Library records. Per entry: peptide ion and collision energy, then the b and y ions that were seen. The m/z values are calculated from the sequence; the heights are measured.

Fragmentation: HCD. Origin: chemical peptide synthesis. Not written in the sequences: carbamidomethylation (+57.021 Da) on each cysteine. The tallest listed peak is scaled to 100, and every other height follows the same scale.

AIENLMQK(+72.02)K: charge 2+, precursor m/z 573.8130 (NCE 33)
147.113=33 (y1)|185.128=64 (b2)|314.171=14 (b3)|347.229=67 (y2)|428.214=10 (b4)|475.287=36 (y3)|541.298=16 (b5)|606.328=93 (y4)|719.412=38 (y5)|833.455=70 (y6)|
962.498=100 (y7)

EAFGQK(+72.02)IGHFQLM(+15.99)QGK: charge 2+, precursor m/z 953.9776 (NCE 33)
147.113=69 (y1)|332.193=36 (y3)|479.228=35 (y4)|592.312=37 (y5)|733.352=44 (b6)|853.938=46 (y14²⁺)|867.439=42 (y7)|1061.520=100 (y9)|1174.604=66 (y10)|1374.720=41 (y11)

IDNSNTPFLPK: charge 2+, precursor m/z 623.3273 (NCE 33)
147.113=15 (y1)|229.118=14 (b2)|244.166=69 (y2)|301.189=100 (y5²⁺)|343.161=4 (b3)|357.250=8 (y3)|430.193=1 (b4)|601.371=21 (y5)|702.419=7 (y6)|816.461=9 (y7)|
889.405=3 (b8)|903.493=11 (y8)|1017.536=14 (y9)|1132.563=22 (y10)